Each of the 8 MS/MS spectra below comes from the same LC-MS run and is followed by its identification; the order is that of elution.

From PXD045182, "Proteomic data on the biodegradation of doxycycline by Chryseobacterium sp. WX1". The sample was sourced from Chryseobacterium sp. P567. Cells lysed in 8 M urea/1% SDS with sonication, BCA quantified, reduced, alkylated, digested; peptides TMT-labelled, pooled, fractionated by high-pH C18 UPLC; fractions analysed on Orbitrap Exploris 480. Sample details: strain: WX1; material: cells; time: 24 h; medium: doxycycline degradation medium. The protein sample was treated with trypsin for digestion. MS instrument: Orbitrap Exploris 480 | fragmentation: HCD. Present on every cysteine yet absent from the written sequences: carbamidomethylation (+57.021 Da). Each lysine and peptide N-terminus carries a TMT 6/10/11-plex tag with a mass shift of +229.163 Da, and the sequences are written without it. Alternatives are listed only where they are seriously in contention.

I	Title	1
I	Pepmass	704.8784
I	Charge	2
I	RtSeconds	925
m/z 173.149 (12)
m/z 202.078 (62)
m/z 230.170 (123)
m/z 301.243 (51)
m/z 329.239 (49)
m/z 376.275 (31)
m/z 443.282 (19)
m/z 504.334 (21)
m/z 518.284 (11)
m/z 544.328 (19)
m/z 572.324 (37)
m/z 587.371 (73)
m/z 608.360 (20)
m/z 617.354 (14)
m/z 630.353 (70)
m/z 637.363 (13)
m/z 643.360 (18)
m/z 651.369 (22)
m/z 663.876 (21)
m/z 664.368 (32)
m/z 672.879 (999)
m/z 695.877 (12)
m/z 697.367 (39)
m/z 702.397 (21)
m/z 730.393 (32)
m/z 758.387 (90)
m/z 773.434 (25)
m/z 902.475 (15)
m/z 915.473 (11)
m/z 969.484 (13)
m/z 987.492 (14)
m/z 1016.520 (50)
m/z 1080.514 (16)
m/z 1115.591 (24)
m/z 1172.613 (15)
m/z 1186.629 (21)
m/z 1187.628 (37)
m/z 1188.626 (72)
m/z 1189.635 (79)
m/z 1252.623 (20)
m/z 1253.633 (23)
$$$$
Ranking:
* VNEADM(ox)QK: almost certain
Fragment matches: y1 (376.275); y2 (504.334); y3 (651.369); y7 (1080.514); b1 (329.239); b2 (443.282); b3 (572.324); b4 (643.360); b5 (758.387); y3-CH4SO (587.371); y4-CH4SO (702.397); y5-CH4SO (773.434); y6-CH4SO (902.475); y7-CH4SO (1016.520); b7-CH4SO (969.484); a1 (301.243); a3 (544.328); a5 (730.393); prec-CH4SO²⁺ (672.879); prec-H2O²⁺ (695.877); tag ion (230.170)

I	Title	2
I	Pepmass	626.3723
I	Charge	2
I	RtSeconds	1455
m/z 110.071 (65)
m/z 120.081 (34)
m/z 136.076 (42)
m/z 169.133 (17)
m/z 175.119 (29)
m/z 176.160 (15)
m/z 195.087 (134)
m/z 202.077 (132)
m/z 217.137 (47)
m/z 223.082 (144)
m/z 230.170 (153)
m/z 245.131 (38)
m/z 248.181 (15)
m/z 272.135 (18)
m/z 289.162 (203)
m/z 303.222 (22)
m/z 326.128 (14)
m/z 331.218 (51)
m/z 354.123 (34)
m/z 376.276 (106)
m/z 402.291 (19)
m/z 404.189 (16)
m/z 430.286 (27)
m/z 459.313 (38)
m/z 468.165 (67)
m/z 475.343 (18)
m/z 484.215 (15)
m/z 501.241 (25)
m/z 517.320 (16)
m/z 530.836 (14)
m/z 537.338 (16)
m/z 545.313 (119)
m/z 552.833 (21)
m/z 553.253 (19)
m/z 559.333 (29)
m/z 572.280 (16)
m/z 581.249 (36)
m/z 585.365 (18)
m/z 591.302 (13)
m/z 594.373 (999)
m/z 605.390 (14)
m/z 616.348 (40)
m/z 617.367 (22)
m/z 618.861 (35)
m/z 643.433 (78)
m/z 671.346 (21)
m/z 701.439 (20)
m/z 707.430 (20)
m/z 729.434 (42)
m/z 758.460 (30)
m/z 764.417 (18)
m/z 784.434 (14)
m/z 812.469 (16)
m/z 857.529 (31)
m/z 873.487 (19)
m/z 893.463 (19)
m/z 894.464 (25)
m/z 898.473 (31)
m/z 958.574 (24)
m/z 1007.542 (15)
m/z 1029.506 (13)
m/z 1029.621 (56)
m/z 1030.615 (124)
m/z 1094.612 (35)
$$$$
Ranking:
* TVDALM(ox)K: highly likely
Fragment matches: y1 (376.276); y4 (707.430); b1 (331.218); b2 (430.286); b3 (545.313); b4 (616.348); b5 (729.434); y2-CH4SO (459.313); y4-CH4SO (643.433); y5-CH4SO (758.460); y6-CH4SO (857.529); b6-CH4SO (812.469); a1 (303.222); a2 (402.291); a3 (517.320); a5 (701.439); prec-CH4SO²⁺ (594.373); prec-H2O²⁺ (617.367); tag ion (230.170)

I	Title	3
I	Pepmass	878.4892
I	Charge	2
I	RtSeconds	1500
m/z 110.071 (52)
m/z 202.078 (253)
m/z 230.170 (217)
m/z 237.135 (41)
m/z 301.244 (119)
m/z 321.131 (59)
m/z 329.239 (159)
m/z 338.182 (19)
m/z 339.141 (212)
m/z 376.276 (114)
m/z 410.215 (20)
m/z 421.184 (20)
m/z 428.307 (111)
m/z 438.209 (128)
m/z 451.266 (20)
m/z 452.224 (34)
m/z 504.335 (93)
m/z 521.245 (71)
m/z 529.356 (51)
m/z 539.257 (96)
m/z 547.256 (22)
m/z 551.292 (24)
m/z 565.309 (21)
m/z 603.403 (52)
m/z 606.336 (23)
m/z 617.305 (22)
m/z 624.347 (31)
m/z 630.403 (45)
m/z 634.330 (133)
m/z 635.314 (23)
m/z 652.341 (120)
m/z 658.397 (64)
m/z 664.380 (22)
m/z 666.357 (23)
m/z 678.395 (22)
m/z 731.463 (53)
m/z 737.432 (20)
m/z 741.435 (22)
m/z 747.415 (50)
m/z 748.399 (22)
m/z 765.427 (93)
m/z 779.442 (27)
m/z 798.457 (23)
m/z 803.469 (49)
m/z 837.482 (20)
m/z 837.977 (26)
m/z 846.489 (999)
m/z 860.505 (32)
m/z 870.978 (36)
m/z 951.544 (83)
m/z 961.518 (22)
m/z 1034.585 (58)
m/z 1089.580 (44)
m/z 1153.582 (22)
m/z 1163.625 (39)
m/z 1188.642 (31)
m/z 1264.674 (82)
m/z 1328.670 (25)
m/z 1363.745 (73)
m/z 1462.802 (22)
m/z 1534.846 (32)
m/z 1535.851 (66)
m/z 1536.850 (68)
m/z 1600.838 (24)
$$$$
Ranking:
* VVTEM(ox)GYQVQK: almost certain
Fragment matches: y1 (376.276); y2 (504.335); y3 (603.403); y4 (731.463); y6 (951.544); y9 (1328.670); b1 (329.239); b2 (428.307); b3 (529.356); b4 (658.397); b8 (1153.582); y7-CH4SO (1034.585); y8-CH4SO (1163.625); y9-CH4SO (1264.674); y10-CH4SO (1363.745); b5-CH4SO (741.435); b6-CH4SO (798.457); b7-CH4SO (961.518); b8-CH4SO (1089.580); b9-CH4SO (1188.642); a1 (301.244); a4 (630.403); prec-CH4SO²⁺ (846.489); tag ion (230.170)

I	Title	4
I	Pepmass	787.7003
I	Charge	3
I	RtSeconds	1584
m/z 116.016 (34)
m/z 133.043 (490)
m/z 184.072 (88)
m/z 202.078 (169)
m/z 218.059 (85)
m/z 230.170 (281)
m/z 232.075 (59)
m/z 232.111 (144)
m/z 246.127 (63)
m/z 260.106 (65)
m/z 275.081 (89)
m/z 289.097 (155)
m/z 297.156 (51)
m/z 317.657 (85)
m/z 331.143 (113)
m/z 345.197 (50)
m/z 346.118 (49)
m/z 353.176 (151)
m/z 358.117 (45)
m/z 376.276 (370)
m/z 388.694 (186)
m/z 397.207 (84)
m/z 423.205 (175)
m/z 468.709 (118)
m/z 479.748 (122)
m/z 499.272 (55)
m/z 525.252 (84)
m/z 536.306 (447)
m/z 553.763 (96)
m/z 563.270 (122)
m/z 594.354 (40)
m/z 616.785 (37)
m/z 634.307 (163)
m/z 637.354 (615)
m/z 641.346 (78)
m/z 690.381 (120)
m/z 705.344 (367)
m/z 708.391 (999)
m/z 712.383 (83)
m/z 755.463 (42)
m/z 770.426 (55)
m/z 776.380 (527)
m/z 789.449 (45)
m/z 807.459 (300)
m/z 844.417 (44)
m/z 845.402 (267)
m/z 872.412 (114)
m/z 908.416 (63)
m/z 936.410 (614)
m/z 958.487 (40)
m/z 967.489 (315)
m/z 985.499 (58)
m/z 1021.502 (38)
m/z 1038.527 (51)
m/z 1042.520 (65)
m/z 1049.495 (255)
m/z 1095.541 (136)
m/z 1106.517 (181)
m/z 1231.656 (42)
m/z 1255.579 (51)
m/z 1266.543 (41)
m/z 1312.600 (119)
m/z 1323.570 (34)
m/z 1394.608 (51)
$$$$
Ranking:
* AM(ox)DAAACIGCGACVATCK: almost certain
Fragment matches: y1 (376.276); y2 (536.306); y3 (637.354); y4 (708.391); y5 (807.459); y6 (967.489); y7 (1038.527); y8 (1095.541); y9 (1255.579); y10 (1312.600); b3 (563.270); b4 (634.307); b5 (705.344); b6 (776.380); b7 (936.410); b8 (1049.495); b9 (1106.517); b10 (1266.543); b11 (1323.570); b12 (1394.608); y4-H2O (690.381); y5-H2O (789.449); y7-NH3 (1021.502); b3-CH4SO (499.272); b5-CH4SO (641.346); b6-CH4SO (712.383); b7-CH4SO (872.412); b8-CH4SO (985.499); b9-CH4SO (1042.520); a7 (908.416); internal GC (218.059); internal AC (232.075); internal CV-CO (232.111); internal CV (260.106); internal GCG (275.081); internal CGA (289.097); internal CIG (331.143); internal GCGA (346.118); Imm-C(cam) (133.043); tag ion (230.170)

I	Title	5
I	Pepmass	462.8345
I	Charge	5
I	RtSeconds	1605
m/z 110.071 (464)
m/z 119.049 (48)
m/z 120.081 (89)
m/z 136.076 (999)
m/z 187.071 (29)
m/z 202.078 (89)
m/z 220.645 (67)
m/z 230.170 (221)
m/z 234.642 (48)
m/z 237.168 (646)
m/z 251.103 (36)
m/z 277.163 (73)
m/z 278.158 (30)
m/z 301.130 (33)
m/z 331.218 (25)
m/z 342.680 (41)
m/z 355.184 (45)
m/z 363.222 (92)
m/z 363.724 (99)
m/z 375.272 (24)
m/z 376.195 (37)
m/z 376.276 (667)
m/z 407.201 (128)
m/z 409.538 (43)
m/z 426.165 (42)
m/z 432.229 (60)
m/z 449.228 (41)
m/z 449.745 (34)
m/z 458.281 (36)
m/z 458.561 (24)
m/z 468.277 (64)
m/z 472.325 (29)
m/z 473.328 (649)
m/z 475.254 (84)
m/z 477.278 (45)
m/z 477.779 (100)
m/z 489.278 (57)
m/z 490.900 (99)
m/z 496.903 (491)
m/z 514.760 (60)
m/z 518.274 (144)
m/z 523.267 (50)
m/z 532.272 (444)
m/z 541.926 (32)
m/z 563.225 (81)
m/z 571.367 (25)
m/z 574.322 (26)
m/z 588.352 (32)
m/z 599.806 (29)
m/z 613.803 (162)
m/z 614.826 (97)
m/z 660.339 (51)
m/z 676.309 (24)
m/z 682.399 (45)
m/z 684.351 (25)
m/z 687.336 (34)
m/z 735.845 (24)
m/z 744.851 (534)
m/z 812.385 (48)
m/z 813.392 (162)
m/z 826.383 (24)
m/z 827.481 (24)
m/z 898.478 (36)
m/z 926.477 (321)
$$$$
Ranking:
* THSEEIHYFDYADPK: almost certain
Fragment matches: y1 (376.276); y2 (473.328); y2²⁺ (237.168); y3 (588.352); b1 (331.218); b2 (468.277); b2²⁺ (234.642); b3²⁺ (278.158); b4 (684.351); b4²⁺ (342.680); b5 (813.392); b5²⁺ (407.201); b6 (926.477); b7²⁺ (532.272); b7³⁺ (355.184); b8²⁺ (613.803); b8³⁺ (409.538); b9²⁺ (687.336); b9³⁺ (458.561); b10²⁺ (744.851); b10³⁺ (496.903); b11²⁺ (826.383); b7-H2O²⁺ (523.267); b10-H2O²⁺ (735.845); a6 (898.478); internal AD (187.071); internal HY (301.130); internal YFD (426.165); internal HYFD (563.225); Imm-H (110.071); Imm-F (120.081); Imm-Y (136.076); tag ion (230.170)

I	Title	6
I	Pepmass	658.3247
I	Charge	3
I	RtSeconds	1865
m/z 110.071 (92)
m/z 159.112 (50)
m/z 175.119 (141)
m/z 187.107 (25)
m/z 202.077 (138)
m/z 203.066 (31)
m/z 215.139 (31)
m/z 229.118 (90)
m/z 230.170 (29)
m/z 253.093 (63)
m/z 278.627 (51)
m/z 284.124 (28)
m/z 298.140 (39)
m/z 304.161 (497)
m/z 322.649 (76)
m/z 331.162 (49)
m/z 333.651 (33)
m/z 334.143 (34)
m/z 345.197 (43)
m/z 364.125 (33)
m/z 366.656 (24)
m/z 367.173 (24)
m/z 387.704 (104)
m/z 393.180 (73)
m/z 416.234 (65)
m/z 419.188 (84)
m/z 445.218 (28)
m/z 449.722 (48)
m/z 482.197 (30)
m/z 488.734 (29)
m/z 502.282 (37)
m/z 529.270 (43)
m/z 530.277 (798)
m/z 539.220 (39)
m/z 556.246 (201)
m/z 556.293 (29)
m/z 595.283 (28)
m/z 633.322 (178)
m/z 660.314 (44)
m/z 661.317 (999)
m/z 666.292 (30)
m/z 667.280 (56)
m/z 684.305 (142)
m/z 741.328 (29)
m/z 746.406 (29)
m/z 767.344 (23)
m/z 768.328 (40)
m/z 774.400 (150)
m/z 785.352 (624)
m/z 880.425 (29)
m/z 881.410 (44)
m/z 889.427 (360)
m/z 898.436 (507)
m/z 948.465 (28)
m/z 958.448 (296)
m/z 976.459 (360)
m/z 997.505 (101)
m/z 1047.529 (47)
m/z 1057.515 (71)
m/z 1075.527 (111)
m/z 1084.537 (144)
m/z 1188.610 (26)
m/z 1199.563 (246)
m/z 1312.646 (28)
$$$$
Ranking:
* DANMIDSVITQHDER: almost certain
Fragment matches: y1 (175.119); y2 (304.161); y3 (419.188); y4 (556.246); y4²⁺ (278.627); y5 (684.305); y6 (785.352); y6²⁺ (393.180); y7 (898.436); y7²⁺ (449.722); y8 (997.505); y9 (1084.537); y10 (1199.563); y11 (1312.646); b1 (345.197); b2 (416.234); b3 (530.277); b4 (661.317); b5 (774.400); b6 (889.427); b7 (976.459); b8 (1075.527); b9 (1188.610); y4-NH3 (539.220); y5-H2O (666.292); y5-NH3 (667.280); y5-H2O²⁺ (333.651); y5-NH3²⁺ (334.143); y6-H2O (767.344); y6-NH3 (768.328); y7-H2O (880.425); y7-NH3 (881.410); b7-H2O (958.448); b8-H2O (1057.515); a3 (502.282); a4 (633.322); a5 (746.406); a7 (948.465); a8 (1047.529); internal SV-CO (159.112); internal SV (187.107); internal DS (203.066); internal IT (215.139); internal ID (229.118); internal HD (253.093); internal TQH (367.173); internal TQHD (482.197); Imm-H (110.071); tag ion (230.170)

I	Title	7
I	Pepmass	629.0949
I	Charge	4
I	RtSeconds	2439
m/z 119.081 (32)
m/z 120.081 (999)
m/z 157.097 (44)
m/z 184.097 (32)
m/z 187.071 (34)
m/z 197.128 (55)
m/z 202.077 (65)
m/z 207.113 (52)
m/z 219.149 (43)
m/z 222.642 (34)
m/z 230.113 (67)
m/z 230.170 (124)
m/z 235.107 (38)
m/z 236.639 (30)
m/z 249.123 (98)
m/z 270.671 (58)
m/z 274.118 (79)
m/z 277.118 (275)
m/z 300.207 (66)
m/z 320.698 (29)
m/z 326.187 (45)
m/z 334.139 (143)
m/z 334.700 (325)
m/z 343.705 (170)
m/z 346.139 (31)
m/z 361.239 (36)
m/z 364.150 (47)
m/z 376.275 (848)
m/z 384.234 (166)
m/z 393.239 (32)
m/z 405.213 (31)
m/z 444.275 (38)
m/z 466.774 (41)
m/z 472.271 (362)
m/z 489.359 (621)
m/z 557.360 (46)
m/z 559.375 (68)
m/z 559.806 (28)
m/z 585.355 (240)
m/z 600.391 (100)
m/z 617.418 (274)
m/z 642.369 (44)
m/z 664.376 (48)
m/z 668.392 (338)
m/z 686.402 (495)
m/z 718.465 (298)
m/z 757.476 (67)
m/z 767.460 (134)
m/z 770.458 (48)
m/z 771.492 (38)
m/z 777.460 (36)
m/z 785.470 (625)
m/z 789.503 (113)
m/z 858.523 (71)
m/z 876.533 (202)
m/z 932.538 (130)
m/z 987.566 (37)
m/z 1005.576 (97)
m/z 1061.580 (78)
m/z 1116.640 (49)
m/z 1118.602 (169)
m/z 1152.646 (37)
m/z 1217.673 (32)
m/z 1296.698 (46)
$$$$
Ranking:
* NQITVFEGVGSFESATQIK: almost certain
Fragment matches: y1 (376.275); y2 (489.359); y3 (617.418); y4 (718.465); y5 (789.503); y6 (876.533); y7 (1005.576); y8 (1152.646); y10 (1296.698); b2 (472.271); b3 (585.355); b4 (686.402); b5 (785.470); b6 (932.538); b7 (1061.580); b8 (1118.602); b9 (1217.673); y3-NH3 (600.391); y5-H2O (771.492); y6-H2O (858.523); y7-H2O (987.566); b4-H2O (668.392); b5-H2O (767.460); a2 (444.275); a3 (557.360); a5 (757.476); internal GV (157.097); internal EG (187.071); internal SF-CO (207.113); internal TQ (230.113); internal SF (235.107); internal FE-CO (249.123); internal FE (277.118); internal FEG (334.139); internal SFE-H2O (346.139); internal SFE (364.150); Imm-F (120.081); tag ion (230.170)

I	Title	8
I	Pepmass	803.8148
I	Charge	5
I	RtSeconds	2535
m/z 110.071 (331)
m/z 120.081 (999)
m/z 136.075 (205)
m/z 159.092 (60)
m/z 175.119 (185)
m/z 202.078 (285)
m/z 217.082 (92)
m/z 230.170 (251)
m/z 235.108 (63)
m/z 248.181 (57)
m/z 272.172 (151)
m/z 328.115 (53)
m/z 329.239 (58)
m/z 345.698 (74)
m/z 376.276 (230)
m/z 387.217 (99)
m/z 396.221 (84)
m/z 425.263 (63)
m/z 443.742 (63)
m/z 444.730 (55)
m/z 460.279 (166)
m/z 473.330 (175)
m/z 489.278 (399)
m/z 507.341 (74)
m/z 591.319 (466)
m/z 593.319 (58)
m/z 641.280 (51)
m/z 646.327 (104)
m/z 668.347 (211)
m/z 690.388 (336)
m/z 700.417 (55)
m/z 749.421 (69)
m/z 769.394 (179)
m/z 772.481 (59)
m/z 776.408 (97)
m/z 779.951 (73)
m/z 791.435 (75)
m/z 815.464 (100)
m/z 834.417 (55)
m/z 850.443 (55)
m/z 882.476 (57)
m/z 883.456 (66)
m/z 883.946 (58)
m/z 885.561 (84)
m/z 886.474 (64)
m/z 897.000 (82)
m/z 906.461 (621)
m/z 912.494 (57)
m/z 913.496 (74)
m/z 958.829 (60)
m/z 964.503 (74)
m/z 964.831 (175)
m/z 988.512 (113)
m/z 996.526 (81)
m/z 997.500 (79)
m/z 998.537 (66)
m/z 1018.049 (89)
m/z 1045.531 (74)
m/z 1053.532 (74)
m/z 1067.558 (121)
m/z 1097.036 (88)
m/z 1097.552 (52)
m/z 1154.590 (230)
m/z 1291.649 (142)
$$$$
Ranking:
* VMMVTDFANLDKPDDVVDLFHSANLTGGELHR: almost certain
Fragment matches: y1 (175.119); y3 (425.263); y6 (668.347); y7 (769.394); y8 (882.476); y9 (996.526); y10 (1067.558); y11 (1154.590); y12 (1291.649); y12²⁺ (646.327); y14²⁺ (776.408); y16²⁺ (883.456); y21³⁺ (850.443); y24³⁺ (964.503); b1 (329.239); b2 (460.279); b3 (591.319); b4 (690.388); b5 (791.435); b6 (906.461); b7 (1053.532); b12²⁺ (912.494); y5-H2O (593.319); internal TD (217.082); internal PDD (328.115); internal PDDVVD (641.280); internal NLDK (700.417); Imm-H (110.071); Imm-F (120.081); tag ion (230.170); y24³⁺ iso1 (964.831)